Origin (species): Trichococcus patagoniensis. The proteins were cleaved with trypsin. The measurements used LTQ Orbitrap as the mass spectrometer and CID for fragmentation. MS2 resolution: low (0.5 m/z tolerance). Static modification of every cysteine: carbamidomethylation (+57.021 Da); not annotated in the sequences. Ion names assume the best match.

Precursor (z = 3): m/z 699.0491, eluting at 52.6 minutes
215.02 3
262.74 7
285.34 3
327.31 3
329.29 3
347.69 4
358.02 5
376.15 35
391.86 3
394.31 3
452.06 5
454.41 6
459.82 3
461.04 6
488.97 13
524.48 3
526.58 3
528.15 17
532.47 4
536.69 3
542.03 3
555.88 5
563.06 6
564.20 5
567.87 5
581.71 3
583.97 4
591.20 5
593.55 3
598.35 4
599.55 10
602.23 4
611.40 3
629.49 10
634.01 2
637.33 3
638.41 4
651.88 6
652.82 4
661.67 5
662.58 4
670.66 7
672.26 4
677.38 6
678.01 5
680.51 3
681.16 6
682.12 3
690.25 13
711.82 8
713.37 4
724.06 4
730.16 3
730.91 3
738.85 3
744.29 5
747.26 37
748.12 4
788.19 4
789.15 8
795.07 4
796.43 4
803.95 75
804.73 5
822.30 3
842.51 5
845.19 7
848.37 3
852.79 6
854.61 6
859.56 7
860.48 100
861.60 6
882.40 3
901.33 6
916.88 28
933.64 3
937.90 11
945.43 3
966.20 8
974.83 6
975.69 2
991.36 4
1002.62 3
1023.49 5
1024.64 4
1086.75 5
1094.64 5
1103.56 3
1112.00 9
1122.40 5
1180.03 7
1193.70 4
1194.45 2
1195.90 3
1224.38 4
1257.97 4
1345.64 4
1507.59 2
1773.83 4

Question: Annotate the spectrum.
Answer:
  637.33 y5
  1023.49 y9
  1122.40 y10 +V
  661.67 y12^2 +EA
  690.25 y13^2 +G
  747.26 y14^2 +N
  803.95 y15^2 +L
  860.48 y16^2 +L
  916.88 y17^2 +I
  376.15 b3 +M(ox)DI
  488.97 b4 +L
  602.23 b5 +L
  629.49 b12^2
  528.15 b10-H2O^2 or b10-NH3^2

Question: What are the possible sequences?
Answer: M(ox)DILLNGEAVDALSLIVHR
Confidence: 99%

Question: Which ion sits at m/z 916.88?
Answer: That's y17^2 at m/z 916.88, in other words the last 17 residues (ILLNGEAVDALSLIVHR), charge 2+.

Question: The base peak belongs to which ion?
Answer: m/z 860.48 corresponds to y16^2, i.e. the last 16 residues (LLNGEAVDALSLIVHR), charge 2+.

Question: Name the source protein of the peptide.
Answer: Elongation factor 4 (lepA, A0A2T5ILN8), residues 493 to 511.